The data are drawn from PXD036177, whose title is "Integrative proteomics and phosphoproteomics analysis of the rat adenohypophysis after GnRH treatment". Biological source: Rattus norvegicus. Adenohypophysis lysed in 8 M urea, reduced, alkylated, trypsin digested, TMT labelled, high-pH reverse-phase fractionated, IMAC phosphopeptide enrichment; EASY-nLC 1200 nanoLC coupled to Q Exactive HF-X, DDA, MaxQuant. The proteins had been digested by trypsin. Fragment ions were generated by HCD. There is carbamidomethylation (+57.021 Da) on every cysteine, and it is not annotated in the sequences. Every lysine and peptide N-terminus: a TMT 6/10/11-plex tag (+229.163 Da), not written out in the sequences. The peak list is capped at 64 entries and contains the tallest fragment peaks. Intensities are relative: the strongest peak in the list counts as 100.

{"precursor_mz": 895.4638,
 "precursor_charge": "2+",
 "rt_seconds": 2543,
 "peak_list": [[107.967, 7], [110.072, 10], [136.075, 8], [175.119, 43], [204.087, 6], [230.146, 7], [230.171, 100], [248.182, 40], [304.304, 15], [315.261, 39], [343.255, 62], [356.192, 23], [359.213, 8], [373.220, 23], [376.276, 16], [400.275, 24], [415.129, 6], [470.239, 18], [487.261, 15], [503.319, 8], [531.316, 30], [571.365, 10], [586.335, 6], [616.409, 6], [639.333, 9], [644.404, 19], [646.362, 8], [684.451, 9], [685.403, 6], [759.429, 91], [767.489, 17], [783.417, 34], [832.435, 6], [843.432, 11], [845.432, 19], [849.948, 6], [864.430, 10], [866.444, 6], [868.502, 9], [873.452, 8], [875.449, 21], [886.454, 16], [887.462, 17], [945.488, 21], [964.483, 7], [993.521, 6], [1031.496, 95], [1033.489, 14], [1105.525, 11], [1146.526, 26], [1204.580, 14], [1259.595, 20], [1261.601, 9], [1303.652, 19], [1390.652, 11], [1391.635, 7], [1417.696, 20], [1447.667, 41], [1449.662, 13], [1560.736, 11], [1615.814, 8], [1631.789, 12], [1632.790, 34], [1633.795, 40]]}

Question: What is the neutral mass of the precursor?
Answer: Take the m/z, subtract 1.00728, multiply what remains by 2, and you get 1788.913 Da.

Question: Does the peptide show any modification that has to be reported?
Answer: The answer is no.

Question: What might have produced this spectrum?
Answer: IGMIDGECVVNPTR (99%)

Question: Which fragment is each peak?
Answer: 175.119 y1+; 373.220 y3+; 487.261 y4+; 586.335 y5+; 685.403 y6+; 845.432 y7+; 1031.496 y9+; 1146.526 y10+; 1259.595 y11+; 1390.652 y12+; 1447.667 y13+; 343.255 b1+; 400.275 b2+; 531.316 b3+; 644.404 b4+; 759.429 b5+; 945.488 b7+; 1105.525 b8+; 1204.580 b9+; 1303.652 b10+; 1417.696 b11+; 1615.814 b13+; 356.192 y3-NH3+; 470.239 y4-NH3+; 315.261 a1+; 503.319 a3+; 616.409 a4+; 886.454 precursor-H2O++; 230.171 intact tag

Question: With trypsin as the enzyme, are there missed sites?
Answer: None.

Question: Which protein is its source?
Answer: Polyribonucleotide nucleotidyltransferase 1, mitochondrial (Pnpt1, G3V6G7), residues 193 to 206.